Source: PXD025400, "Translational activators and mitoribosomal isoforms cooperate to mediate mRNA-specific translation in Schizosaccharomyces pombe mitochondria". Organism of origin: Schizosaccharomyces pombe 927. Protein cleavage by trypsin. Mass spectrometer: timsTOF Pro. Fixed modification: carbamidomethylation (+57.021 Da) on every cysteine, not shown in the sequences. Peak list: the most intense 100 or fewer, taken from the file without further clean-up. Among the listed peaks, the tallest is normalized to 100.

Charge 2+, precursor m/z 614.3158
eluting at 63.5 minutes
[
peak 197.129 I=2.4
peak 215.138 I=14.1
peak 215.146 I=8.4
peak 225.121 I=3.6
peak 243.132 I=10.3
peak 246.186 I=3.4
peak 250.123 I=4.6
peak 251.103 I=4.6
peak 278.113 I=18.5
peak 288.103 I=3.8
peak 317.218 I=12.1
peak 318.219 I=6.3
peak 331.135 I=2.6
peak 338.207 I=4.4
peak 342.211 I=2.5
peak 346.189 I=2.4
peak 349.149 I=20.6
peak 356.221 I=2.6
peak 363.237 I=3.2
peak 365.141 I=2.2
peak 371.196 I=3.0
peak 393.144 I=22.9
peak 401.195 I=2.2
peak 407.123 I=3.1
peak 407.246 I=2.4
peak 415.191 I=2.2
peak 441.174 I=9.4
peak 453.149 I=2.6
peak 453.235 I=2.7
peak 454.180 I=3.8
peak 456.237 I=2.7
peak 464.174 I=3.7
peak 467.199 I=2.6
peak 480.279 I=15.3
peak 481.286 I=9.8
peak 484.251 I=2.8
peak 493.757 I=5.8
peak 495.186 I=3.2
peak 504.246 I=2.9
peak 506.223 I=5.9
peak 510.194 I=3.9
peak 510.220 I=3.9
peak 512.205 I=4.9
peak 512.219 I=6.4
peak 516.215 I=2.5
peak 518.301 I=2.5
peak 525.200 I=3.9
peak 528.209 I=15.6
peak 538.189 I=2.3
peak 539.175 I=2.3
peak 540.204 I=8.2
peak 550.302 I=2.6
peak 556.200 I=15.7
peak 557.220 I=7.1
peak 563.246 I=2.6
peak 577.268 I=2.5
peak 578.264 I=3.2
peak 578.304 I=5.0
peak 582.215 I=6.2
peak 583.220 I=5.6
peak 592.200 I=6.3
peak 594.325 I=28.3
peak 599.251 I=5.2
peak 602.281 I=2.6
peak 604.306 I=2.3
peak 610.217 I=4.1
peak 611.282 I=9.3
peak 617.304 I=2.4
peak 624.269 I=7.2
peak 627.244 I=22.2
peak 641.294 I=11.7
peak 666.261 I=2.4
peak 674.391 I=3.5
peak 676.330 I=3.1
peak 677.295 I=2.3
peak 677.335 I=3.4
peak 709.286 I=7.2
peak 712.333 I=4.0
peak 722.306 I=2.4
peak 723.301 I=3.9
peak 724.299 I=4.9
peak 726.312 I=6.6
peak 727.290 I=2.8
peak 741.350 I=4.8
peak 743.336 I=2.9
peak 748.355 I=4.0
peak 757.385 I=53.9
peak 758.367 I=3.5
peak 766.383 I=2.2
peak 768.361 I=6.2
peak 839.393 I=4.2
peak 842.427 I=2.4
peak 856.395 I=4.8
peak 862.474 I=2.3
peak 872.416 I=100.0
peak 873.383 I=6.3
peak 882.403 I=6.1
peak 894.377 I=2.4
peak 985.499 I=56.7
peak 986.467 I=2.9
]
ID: ELIDYNYAVK [99%]
PTMs: none; Molecular formula: C57H86N12O18; Monoisotopic mass: 1226.6183 Da; Error: -1.0 ppm; Bonds covered: 7 of 9; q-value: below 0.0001; Taxon: Schizosaccharomyces pombe; Neutral mass: 1226.617 Da; Residues the ladder does not order: E1-L2, V9-K10
Annotated peaks:
mz,ion
246.186,y2
317.218,y3
480.279,y4
594.325,y5
757.385,y6
872.416,y7
985.499,y8
243.132,b2
356.221,b3
748.355,b6
484.251,y8-H2O++
225.121,b2-H2O
338.207,b3-H2O
453.235,b4-H2O
894.377,b7-NH3
215.138,a2
278.113,YN internal
349.149,NYA internal
393.144,DYN internal
441.174,YNY internal
506.223,IDYN internal
556.200,DYNY internal
481.286,y4 isotope